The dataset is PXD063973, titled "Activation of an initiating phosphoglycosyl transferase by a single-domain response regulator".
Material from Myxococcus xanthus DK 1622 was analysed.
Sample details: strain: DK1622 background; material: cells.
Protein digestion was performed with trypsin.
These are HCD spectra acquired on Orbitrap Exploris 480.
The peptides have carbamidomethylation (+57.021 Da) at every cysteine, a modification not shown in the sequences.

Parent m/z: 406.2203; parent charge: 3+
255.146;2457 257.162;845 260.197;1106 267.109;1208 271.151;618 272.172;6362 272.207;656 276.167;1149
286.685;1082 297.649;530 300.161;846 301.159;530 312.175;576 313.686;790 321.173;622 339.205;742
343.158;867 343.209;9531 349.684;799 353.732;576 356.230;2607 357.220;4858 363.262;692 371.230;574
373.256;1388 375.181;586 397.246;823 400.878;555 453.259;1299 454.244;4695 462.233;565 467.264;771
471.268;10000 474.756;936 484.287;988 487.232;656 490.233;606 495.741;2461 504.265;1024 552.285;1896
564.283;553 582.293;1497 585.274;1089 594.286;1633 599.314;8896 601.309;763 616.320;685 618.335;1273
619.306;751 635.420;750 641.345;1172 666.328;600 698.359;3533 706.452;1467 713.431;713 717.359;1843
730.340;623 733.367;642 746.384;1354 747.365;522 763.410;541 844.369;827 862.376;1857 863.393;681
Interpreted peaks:
- y4, 471.27
- y3, 343.21
- b5, 599.31
- y2, 272.17
- y4-NH3, 454.24
- b3, 356.23
- y2-NH3, 255.15
- b5-NH3, 582.29
- b6, 746.38
- y4-H2O, 453.26
- y5, 618.34
- b4, 484.29
- b5++, 300.16
- b2, 257.16
- b4-NH3, 467.26
- y5-NH3, 601.31
- b3-NH3, 339.21
- y6, 733.37
- int. VQDF, 490.23
- y5-NH3++, 301.16
Interpretation: KQVQDFQAPR
Confidence: confident, 99%
PTMs: none; Calculated mass: 1215.6360 Da; Error: +2.5 ppm; Share of listed intensity explained: 54%; Backbone bonds with an ion: 7 of 9; Protein match: Uncharacterized protein (HNV28_00985, A0A7Y4ICW4); Species: Myxococcus xanthus; Residues the ladder does not order: K1-Q2, P9-R10